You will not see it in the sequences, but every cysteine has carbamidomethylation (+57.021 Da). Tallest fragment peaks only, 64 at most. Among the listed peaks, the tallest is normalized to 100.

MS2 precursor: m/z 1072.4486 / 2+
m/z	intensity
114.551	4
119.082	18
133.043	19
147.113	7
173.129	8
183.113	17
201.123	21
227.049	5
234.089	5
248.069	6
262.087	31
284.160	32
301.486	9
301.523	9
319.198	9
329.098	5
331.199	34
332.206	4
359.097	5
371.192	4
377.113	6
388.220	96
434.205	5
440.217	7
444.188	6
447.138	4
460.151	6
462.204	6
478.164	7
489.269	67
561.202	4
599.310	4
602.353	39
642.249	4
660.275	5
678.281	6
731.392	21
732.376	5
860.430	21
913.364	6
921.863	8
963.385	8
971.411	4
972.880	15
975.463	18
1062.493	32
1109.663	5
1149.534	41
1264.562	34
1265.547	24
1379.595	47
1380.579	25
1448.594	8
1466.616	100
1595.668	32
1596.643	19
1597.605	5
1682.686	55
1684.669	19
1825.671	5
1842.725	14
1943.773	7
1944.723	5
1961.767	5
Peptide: VTTCSESDDSSDEELTGPSK
Probability correct: 99%
Lower-ranked matches: n/a
Mods: only the fixed ones | Elemental formula: C83H134N22O42S | Precursor mass error: +3.7 ppm | Intensity explained: 79%
Peak assignments: y1 (147.113) | y3 (331.199) | y4 (388.220) | y5 (489.269) | y6 (602.353) | y7 (731.392) | y8 (860.430) | y9 (975.463) | y10 (1062.493) | y11 (1149.534) | y12 (1264.562) | y13 (1379.595) | y14 (1466.616) | y15 (1595.668) | y16 (1682.686) | y17 (1842.725) | y17^2 (921.863) | y18 (1943.773) | b2 (201.123) | b4 (462.204) | b6 (678.281) | y4-NH3 (371.192) | y14-H2O (1448.594) | y17-NH3 (1825.671) | y17-NH3^2 (913.364) | y18-H2O^2 (963.385) | b2-H2O (183.113) | b3-H2O (284.160) | b4-H2O (444.188) | b6-H2O (660.275) | a2 (173.129) | a4 (434.205) | CS internal (248.069) | TC internal (262.087) | CSE internal (377.113) | ESDD internal (447.138) | TCSE internal (478.164) | Imm-C(cam) (133.043)

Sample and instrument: Recorded for this sample: organism: Gallus gallus; fraction: high-pH fraction 7. Proteins were proteolysed with trypsin. The peptide ions were fragmented by HCD; the mass spectrometer was Q Exactive.